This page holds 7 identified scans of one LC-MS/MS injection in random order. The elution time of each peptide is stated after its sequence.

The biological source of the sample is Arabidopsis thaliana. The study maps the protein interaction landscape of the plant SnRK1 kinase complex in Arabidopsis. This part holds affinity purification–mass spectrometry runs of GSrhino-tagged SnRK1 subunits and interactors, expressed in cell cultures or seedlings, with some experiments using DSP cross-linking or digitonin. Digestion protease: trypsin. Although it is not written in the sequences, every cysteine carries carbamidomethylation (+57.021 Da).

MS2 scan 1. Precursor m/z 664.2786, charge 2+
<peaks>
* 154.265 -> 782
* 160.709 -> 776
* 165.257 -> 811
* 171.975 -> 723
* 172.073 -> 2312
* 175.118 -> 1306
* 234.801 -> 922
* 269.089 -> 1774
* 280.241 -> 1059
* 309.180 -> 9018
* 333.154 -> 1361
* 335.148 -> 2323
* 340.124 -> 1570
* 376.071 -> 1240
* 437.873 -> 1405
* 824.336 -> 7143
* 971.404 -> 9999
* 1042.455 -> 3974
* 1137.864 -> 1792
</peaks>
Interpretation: GNNAFCSLECR
Est. probability: 0.99
Assignments: y7 = 971.404; y6 = 824.336; y2 = 335.148; b2 = 172.073; b3-NH3 = 269.089; b4-NH3 = 340.124; int NAF = 333.154; y1 = 175.118
RT: 33.3 min

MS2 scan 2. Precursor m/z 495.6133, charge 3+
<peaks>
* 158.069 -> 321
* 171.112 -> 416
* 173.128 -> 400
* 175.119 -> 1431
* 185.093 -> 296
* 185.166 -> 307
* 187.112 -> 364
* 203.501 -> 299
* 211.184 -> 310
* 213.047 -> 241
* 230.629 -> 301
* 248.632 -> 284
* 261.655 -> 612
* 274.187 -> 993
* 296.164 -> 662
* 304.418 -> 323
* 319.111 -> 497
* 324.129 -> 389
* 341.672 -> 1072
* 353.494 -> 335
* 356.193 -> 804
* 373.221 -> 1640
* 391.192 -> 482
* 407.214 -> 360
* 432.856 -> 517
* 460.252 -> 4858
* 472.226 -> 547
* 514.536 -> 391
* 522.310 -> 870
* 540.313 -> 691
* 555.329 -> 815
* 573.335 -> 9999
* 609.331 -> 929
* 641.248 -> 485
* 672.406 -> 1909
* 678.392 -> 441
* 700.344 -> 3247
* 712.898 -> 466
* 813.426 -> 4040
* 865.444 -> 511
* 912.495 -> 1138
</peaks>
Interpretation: KVNPTCLVLSPTR
Est. probability: 0.99
Assignments: y5 = 573.335; y4 = 460.252; b7 = 813.426; b6 = 700.344; y6 = 672.406; y3 = 373.221; y1 = 175.119; b8 = 912.495; b6-H2O 2+ = 341.672; b5-H2O = 522.310; y5-H2O = 555.329; y3-NH3 = 356.193; b5 = 540.313; b5-H2O 2+ = 261.655; y3 2+ = 187.112; b7 2+ = 407.214; y4 2+ = 230.629; int SP = 185.093
RT: 36.3 min

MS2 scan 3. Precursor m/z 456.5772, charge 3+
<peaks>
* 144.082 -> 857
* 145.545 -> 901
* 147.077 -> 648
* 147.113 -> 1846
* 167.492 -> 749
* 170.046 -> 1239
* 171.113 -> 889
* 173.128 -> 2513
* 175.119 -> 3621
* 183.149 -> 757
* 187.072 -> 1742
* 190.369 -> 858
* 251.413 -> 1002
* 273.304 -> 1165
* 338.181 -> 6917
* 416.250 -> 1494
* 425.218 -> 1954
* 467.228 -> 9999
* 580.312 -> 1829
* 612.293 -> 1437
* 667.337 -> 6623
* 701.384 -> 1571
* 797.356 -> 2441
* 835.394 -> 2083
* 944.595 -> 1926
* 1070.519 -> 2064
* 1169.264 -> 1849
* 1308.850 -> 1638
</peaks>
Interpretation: KLSSVGESIEYR
Est. probability: 0.99
Assignments: y3 = 467.228; y2 = 338.181; y5 = 667.337; y1 = 175.119; y7-H2O = 835.394; y4 = 580.312; int GE = 187.072; b7 = 701.384; b4 = 416.250
RT: 30.5 min

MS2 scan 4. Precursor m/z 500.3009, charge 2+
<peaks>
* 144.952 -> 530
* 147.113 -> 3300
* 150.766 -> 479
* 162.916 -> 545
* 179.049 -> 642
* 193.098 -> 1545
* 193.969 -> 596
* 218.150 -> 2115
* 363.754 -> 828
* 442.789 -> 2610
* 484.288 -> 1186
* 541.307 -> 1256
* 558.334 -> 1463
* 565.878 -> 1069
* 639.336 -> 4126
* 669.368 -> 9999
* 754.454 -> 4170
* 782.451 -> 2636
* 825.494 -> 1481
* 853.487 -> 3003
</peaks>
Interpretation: DRLVGQIAK
Est. probability: 0.99
Assignments: b6 = 669.368; a7 = 754.454; y1 = 147.113; b8 = 853.487; b7 = 782.451; y8 2+ = 442.789; y2 = 218.150; a8 = 825.494; b5 = 541.307; b4 = 484.288
RT: 23.6 min

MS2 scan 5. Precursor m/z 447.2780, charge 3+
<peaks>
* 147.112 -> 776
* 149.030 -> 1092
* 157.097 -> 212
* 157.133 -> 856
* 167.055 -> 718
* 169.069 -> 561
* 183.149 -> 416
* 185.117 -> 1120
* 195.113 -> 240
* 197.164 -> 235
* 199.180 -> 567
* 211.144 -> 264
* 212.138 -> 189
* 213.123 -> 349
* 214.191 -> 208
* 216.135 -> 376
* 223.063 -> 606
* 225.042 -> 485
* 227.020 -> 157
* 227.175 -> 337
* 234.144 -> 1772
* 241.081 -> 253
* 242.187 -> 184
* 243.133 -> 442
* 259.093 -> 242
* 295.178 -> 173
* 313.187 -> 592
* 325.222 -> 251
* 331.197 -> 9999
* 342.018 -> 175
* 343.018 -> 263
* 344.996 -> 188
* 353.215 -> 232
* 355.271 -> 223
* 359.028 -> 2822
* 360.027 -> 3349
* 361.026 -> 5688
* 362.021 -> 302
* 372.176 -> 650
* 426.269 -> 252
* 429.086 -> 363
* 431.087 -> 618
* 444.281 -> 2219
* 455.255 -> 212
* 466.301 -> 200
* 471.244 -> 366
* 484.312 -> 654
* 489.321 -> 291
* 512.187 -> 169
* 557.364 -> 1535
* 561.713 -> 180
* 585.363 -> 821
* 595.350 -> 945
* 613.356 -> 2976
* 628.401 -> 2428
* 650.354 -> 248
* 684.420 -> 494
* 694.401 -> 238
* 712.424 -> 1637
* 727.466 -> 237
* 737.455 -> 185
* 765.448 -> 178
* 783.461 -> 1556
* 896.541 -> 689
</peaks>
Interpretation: KILEEVAIIPSK
Est. probability: 0.99
Assignments: y3 = 331.197; b5 = 613.356; y6 = 628.401; y4 = 444.281; y2 = 234.144; b6 = 712.424; b7 = 783.461; y5 = 557.364; b5-H2O = 595.350; a5 = 585.363; y1 = 147.112; b8 = 896.541; b4 = 484.312; int LEE = 372.176; y3-H2O = 313.187; int IL-CO = 199.180; int LE = 243.133; int IP-CO = 183.149; y2-H2O = 216.135; int LEEV = 471.244; int IL = 227.175; int IP = 211.144; int EE-H2O = 241.081; y4-H2O = 426.269; int EE = 259.093; y7 = 727.466; b3 = 355.271; y3-H2O 2+ = 157.097; a2 = 214.191; b4-H2O = 466.301; b2 = 242.187; b7-H2O = 765.448
RT: 38.6 min

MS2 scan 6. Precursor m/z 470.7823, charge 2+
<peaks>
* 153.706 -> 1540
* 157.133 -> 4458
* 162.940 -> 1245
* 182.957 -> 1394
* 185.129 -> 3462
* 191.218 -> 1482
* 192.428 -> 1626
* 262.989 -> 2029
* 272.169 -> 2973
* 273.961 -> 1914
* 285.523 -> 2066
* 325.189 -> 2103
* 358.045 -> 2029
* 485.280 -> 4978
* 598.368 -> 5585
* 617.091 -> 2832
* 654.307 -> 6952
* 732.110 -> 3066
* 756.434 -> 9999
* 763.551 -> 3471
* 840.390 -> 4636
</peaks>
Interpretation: LASAIVNPR
Est. probability: 0.98
Assignments: y7 = 756.434; y5 = 598.368; y4 = 485.280; a2 = 157.133; b2 = 185.129; y2 = 272.169; b4-H2O = 325.189
RT: 26.0 min

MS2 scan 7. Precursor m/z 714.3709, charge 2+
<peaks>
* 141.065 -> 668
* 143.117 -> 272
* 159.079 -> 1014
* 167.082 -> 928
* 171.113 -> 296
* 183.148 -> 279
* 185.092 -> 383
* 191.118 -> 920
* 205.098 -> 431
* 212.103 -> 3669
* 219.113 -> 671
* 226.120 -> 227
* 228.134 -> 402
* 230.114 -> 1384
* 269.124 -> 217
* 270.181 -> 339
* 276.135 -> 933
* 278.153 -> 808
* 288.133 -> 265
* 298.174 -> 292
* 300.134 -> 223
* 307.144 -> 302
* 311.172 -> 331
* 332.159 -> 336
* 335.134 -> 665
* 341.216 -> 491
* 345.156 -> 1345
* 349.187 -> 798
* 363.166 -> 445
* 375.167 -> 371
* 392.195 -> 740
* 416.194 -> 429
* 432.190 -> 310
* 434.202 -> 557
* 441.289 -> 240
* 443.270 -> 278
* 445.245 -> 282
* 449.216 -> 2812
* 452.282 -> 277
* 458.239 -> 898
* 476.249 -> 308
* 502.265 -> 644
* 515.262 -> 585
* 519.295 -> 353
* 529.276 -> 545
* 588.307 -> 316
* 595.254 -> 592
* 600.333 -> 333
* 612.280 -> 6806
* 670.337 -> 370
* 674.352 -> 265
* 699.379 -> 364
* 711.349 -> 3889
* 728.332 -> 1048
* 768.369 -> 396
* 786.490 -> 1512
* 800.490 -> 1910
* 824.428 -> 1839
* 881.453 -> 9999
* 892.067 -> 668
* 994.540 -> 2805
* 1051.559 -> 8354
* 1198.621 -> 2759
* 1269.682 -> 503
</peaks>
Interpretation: ASAFGLGLVYGNMK
Est. probability: 0.99
Assignments: y8 = 881.453; y10 = 1051.559; y5 = 612.280; y6 = 711.349; b3-H2O = 212.103; y4 = 449.216; y9 = 994.540; y11 = 1198.621; y7 = 824.428; b3 = 230.114; b2 = 159.079; int AFG = 276.135; int AF-CO = 191.118; y2 = 278.153; y3 = 392.195; int AF = 219.113; b2-H2O = 141.065; int YGN = 335.134; y5-NH3 = 595.254; b5 = 434.202; b6-H2O = 529.276; int GLGL = 341.216; int SAFG = 363.166; int FG = 205.098; b5-H2O = 416.194; int GLG = 228.134; y3-NH3 = 375.167; y13-NH3 2+ = 670.337; b8-H2O = 699.379; int GLV = 270.181; y4-NH3 = 432.190; int GL = 171.113; int GL-CO = 143.117
RT: 45.7 min